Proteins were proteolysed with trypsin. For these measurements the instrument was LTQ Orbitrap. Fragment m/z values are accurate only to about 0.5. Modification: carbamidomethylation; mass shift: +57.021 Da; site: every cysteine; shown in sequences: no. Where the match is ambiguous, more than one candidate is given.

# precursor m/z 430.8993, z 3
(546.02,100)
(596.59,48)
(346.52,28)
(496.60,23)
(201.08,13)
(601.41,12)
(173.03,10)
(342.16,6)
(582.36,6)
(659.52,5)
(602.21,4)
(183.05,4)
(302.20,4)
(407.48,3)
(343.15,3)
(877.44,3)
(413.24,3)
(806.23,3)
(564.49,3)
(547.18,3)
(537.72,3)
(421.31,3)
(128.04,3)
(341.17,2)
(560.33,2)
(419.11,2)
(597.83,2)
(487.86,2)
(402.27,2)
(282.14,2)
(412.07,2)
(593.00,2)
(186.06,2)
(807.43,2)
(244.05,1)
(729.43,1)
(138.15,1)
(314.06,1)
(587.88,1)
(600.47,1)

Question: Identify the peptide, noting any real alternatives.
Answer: VTVNADFHLFK (99%)

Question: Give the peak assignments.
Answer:
| m/z | ion |
|---|---|
| 173.03 | a2 |
| 183.05 | b2-H2O |
| 201.08 | b2 |
| 346.52 | y5++ |
| 496.60 | y8++ |
| 546.02 | y9++ |
| 582.36 | b6-H2O |
| 596.59 | y10++ |
| 806.23 | y6 |
| 807.43 | y6 isotope |
| 877.44 | y7 |

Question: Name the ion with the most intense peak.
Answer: The ion y9++ gives the peak at m/z 546.02; it corresponds to the last 9 residues (VNADFHLFK), charge 2+.

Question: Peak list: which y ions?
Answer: y5, y6, y7, y8, y9 and y10.

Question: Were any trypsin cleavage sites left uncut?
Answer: The peptide contains none.

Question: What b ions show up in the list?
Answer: b2.